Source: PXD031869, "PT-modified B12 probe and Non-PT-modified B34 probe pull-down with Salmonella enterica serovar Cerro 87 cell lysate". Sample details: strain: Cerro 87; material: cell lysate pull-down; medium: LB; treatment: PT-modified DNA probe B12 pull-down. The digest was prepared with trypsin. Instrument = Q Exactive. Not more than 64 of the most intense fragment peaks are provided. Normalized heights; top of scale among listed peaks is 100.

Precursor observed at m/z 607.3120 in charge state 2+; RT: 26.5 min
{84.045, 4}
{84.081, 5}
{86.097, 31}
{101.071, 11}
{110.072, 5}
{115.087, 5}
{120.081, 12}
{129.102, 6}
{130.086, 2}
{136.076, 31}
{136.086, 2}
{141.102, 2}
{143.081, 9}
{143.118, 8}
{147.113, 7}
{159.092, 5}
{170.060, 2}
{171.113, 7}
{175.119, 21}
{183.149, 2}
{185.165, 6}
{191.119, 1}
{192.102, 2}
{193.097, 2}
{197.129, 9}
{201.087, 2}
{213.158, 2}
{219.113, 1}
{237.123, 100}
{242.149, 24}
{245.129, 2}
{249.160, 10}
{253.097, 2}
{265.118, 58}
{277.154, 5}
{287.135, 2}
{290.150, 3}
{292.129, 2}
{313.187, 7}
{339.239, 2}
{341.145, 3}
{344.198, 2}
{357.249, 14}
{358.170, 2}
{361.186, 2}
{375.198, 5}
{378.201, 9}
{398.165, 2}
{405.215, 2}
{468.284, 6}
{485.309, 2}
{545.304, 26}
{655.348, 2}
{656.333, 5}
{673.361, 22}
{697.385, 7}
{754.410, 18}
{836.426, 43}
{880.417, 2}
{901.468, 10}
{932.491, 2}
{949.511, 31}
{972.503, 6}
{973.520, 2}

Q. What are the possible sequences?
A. TYLYQGIAER (99%)

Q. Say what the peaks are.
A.
  84.045 E-H2O immonium
  86.097 L/I immonium
  101.071 Q immonium
  136.076 Y immonium
  143.118 internal-GI-CO
  171.113 internal-GI
  175.119 y1
  201.087 internal-AE
  237.123 a2
  249.160 internal-YL-CO
  265.118 b2
  277.154 internal-YL
  287.135 y2-NH3
  292.129 internal-YQ
  358.170 y3-NH3
  375.198 y3
  378.201 b3
  405.215 internal-LYQ
  545.304 y5
  655.348 y6-H2O
  656.333 y6-NH3
  673.361 y6
  836.426 y7
  932.491 y8-NH3
  949.511 y8
Looks chimeric with: AAVAFGPDQPLK [z=2] - b2 143.081, y1 147.113, b3 242.149, b4 313.187, y3 357.249, y4 485.309, y6 697.385, y7 754.410